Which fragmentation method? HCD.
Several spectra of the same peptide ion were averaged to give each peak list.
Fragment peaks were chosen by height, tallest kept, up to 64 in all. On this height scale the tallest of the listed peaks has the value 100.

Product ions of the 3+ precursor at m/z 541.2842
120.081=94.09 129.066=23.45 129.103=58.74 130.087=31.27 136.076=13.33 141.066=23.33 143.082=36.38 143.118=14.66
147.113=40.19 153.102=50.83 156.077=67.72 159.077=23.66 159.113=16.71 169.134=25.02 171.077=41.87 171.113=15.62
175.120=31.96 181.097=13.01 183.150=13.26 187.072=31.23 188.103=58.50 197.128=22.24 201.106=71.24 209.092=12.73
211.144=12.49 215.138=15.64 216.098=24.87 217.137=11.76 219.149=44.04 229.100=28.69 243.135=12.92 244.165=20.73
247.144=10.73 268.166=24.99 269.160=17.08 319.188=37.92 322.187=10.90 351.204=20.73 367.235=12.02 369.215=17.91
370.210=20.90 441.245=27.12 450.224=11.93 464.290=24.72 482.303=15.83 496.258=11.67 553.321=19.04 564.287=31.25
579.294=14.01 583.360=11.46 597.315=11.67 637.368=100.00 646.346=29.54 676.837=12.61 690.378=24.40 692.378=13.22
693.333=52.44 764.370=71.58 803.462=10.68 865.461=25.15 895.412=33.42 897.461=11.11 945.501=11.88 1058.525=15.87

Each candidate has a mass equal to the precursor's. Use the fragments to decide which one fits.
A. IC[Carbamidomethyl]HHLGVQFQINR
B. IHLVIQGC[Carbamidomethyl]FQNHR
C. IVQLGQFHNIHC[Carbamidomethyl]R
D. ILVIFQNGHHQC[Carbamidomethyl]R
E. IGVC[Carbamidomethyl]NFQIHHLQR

E = IGVC[Carbamidomethyl]NFQIHHLQR. Series b and y, matched ions: 2 for A, 1 for B, 1 for C, 1 for D and 6 for E.

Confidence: almost certain, 99%
Fragment matches:
imm(F): 120.081
a2: 143.118
b2-H2O: 153.102
b2: 171.113
y1: 175.120
y4: 553.321
y10 2+: 676.837
y5: 690.378
y6: 803.462